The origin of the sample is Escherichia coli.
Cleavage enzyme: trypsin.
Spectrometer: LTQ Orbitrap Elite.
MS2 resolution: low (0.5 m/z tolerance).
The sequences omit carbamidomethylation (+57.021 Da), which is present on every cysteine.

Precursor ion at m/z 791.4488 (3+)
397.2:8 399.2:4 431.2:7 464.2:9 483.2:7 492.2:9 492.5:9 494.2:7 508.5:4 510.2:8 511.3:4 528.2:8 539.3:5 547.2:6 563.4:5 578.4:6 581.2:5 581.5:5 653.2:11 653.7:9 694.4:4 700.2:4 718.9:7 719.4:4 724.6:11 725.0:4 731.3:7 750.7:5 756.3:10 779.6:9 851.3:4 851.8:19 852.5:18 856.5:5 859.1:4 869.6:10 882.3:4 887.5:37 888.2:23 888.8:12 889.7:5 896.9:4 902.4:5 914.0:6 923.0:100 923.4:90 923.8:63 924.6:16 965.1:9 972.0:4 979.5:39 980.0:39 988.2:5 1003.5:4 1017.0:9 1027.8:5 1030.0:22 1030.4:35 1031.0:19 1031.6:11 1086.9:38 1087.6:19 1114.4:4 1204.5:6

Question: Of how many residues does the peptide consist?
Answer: Its length is 23 residues.

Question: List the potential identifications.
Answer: {"VTITIAADSIETAVKSELVNVAK": 0.99}

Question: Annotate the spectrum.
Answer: 397.2 -> b4-H2O; 431.2 -> y4; 528.2 -> b5; 653.7 -> y19^3; 694.4 -> y13^2; 851.8 -> y16^2; 887.5 -> y17^2; 923.0 -> y18^2; 979.5 -> y19^2; 1030.4 -> y20^2; 1086.9 -> y21^2

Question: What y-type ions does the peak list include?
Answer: y4, y13, y16, y17, y18, y19, y20 and y21.

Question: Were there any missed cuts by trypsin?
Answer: The chain stayed uncut after K15, which makes 1.

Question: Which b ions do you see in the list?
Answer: b5.